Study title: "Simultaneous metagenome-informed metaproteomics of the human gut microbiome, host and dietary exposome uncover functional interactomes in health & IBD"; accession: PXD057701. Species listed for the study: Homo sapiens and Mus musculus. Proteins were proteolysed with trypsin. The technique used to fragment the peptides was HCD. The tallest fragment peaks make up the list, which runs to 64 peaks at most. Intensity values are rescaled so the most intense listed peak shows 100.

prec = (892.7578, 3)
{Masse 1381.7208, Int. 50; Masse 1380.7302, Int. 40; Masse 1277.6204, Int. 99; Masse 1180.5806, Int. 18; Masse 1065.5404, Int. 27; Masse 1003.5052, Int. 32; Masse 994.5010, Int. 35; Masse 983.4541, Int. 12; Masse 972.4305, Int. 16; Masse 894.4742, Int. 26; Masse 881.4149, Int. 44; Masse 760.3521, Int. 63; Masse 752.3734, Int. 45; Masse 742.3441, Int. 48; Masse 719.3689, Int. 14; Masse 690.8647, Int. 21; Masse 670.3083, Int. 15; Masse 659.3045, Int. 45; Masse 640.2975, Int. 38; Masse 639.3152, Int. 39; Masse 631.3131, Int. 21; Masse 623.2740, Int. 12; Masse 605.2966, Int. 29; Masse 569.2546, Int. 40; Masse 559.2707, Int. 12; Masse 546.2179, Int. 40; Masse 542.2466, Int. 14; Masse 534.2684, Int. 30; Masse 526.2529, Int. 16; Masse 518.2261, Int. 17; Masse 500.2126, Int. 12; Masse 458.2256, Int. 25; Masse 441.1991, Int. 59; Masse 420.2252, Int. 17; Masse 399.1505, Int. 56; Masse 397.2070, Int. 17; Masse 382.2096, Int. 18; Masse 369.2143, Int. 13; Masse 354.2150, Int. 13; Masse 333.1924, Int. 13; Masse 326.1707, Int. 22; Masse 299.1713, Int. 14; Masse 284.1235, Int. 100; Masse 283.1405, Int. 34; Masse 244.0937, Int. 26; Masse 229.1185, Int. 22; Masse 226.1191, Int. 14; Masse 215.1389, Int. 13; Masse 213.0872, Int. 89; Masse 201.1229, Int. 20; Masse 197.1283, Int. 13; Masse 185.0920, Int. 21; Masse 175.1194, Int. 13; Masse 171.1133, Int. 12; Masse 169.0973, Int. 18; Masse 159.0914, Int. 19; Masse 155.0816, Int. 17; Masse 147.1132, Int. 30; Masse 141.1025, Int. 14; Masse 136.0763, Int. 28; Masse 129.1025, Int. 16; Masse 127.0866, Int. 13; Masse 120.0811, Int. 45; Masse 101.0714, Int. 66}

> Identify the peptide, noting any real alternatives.
PADDFLTPDLDQAPDALEFANSWK - 99%

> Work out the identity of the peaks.
101.0714	Imm-Q
120.0811	Imm-F
129.1025	y1-H2O
141.1025	a2
147.1132	y1
159.0914	Imm-W
169.0973	b2
185.0920	PD-CO internal
197.1283	LT-H2O internal
201.1229	DL-CO internal
213.0872	PD internal
215.1389	LT internal
229.1185	DL internal
244.0937	DQ internal
284.1235	b3
326.1707	PDL internal
333.1924	y2
397.2070	PDAL internal
399.1505	b4
420.2252	y3
441.1991	PDLD internal
518.2261	a5
526.2529	PDALE internal
534.2684	y4
546.2179	b5
569.2546	PDLDQ internal
631.3131	a6
639.3152	y11++
640.2975	PDLDQA internal
659.3045	b6
742.3441	b7-H2O
752.3734	y6
760.3521	b7
881.4149	y7
972.4305	b9
994.5010	y8
1065.5404	y9
1277.6204	y11